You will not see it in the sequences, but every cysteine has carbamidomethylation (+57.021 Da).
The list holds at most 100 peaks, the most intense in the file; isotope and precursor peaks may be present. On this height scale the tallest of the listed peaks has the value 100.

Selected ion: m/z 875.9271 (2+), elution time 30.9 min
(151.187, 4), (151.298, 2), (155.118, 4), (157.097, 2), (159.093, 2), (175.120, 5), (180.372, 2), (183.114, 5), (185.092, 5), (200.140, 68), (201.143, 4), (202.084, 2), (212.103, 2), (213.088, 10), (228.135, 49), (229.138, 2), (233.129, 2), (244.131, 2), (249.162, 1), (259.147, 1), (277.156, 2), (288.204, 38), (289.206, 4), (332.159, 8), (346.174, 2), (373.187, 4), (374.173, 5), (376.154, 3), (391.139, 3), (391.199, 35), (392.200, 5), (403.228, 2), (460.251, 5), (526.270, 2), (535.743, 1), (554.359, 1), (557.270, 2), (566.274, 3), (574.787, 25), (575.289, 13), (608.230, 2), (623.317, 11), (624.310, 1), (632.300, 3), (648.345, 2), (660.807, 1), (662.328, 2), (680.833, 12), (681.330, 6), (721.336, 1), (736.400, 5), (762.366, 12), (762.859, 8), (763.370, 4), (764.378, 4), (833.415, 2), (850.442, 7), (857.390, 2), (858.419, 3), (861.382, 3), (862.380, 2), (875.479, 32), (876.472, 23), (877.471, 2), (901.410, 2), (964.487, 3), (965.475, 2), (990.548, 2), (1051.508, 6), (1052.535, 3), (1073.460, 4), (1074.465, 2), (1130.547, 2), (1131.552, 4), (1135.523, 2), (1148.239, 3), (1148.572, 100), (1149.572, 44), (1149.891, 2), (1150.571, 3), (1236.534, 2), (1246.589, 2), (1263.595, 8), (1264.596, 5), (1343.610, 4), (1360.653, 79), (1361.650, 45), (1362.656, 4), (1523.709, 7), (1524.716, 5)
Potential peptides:
1. NLYPDPSNNLYGDLR (almost certain)
Share of listed intensity explained: 81%; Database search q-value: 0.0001; Residues the ladder does not order: N1-L2
Matched peaks:
mz,ion
175.120,y1 +R
288.204,y2 +L
403.228,y3 +D
460.251,y4 +G
623.317,y5 +Y
736.400,y6 +L
850.442,y7 +N
964.487,y8 +N
1051.508,y9 +S
526.270,y9^2+
1148.572,y10 +P
574.787,y10^2+
1263.595,y11 +D
632.300,y11^2+
1360.653,y12 +P
680.833,y12^2+
1523.709,y13 +Y
762.366,y13^2+
228.135,b2 +NL
391.199,b3 +Y
901.410,b8
833.415,y7-17
1130.547,y10-18
1131.552,y10-17
566.274,y10-17^2+
1246.589,y11-17
1343.610,y12-17
373.187,b3-18
374.173,b3-17
200.140,a2
157.097,internal PS-28
185.092,internal PS
202.084,internal SN
213.088,internal PD
249.162,internal LY-28
277.156,internal LY
376.154,internal YPD
201.143,a2 13C
229.138,b2 13C
289.206,y2 13C
392.200,b3 13C
575.289,y10^2+ 13C
681.330,y12^2+ 13C
1149.572,y10 13C
1150.571,y10 13C2
1264.596,y11 13C
1361.650,y12 13C
1362.656,y12 13C2
1524.716,y13 13C

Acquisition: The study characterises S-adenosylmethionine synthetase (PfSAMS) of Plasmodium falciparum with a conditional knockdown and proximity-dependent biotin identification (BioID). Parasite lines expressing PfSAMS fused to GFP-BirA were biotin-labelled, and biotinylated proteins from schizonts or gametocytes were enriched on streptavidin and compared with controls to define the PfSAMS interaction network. Biotin labelling (50 µM); streptavidin bead enrichment; SP3 tryptic digestion; nanoLC on HSS-T3 C18 with a 40-min gradient; Orbitrap Exploris 480 positive-mode DDA Top10; label-free quantification in MaxQuant; three technical replicates. Recorded for this sample: organism: Plasmodium falciparum; strain: NF54; extract: streptavidin pull-down of biotinylated proteins; method: nanoLC-MS/MS Orbitrap Exploris 480 DDA positive mode. Protein cleavage by trypsin. Fragmentation used: HCD.